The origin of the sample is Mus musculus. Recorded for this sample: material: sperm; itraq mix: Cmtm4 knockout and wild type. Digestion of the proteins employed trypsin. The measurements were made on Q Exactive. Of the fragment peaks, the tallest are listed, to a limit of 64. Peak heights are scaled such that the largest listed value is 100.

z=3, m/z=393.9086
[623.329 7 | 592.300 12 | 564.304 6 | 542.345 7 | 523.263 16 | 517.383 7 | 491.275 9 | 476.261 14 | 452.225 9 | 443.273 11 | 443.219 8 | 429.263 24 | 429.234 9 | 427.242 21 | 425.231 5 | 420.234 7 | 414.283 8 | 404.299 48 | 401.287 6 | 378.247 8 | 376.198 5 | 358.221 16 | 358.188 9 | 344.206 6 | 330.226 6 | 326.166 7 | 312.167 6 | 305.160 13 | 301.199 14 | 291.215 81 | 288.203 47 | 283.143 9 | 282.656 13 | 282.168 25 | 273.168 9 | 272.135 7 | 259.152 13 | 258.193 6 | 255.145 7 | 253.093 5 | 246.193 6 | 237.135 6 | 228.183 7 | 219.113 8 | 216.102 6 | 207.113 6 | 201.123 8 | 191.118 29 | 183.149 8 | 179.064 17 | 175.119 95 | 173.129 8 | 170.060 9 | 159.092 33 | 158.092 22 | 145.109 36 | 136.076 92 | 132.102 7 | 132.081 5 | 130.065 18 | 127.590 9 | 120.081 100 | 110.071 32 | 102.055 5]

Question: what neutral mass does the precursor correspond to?
Multiplying (m/z − 1.00728) by 3 gives a neutral mass of 1178.704 Da.

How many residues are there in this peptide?
Peptide length = 7 residues.

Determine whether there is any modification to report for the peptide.
Yes (an iTRAQ 4-plex tag on the N-terminus and an iTRAQ 4-plex tag on K7).

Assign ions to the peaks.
{"y1": 291.215, "y2": 404.299, "y3": 517.383, "b1": 282.168, "b2": 429.234, "b3": 592.300, "a3": 564.304, "imm(H)": 110.071, "imm(F)": 120.081, "imm(Y)": 136.076, "whole tag": 145.109}

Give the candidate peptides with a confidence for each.
[iTRAQ4plex]-HFYALLK[iTRAQ4plex]
Assignment confidence: 98%
Next best: none in contention

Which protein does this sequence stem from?
2-oxoadipate dehydrogenase complex component E1 (Dhtkd1, A2ATU0), residues 813 to 819.

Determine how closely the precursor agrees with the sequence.
Using the theoretical m/z of 393.9091, one obtains an error of -1.3 ppm.

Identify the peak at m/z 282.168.
That peak, m/z 282.168, is b1: the first residue (H), charge 1+.